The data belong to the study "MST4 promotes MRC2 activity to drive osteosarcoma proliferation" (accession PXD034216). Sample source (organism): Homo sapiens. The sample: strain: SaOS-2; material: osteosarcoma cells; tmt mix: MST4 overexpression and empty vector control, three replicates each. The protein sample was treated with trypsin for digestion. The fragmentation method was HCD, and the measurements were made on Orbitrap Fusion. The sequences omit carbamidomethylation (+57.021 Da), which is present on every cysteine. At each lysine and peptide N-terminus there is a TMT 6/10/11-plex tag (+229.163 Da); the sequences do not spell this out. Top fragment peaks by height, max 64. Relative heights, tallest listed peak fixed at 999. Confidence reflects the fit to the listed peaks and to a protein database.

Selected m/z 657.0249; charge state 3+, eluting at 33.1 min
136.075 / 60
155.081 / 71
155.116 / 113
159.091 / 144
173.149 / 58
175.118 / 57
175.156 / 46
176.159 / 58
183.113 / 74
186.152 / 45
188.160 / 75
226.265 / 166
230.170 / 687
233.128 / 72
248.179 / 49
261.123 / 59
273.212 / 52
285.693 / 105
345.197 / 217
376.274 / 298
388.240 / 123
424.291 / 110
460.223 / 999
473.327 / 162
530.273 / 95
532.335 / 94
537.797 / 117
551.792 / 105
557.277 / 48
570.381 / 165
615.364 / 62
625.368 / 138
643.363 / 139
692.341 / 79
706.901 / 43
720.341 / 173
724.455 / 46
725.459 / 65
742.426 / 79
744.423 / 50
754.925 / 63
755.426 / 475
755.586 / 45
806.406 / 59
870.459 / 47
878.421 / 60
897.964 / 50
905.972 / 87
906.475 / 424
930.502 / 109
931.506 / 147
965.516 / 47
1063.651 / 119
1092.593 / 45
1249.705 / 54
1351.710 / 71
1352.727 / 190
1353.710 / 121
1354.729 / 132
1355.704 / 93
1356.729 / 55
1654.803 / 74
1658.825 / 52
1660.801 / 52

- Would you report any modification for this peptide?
  No, nothing to report.

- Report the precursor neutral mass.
  Neutral mass = 3 × (m/z − 1.00728) = 1968.053 Da.

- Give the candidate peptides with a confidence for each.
  DDPYWSENKK, probability 99%

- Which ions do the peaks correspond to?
  b2	460.223
cleaved tag	230.170
y8++	755.426
y1	376.274
b1	345.197
b4	720.341
Imm-W	159.091
y6++	625.368
y5	1063.651
y3++	424.291
y5++	532.335
a4	692.341
Imm-Y	136.075
b3	557.277
y7++	706.901

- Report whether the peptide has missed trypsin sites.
  Yes; the enzyme missed 1, after K9.

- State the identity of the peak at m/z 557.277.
  The m/z 557.277 peak is b3, meaning the first 3 residues (DDP), charge 1+.

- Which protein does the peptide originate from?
  SAFB-like transcription modulator (SLTM, Q9NWH9), residues 737 to 746.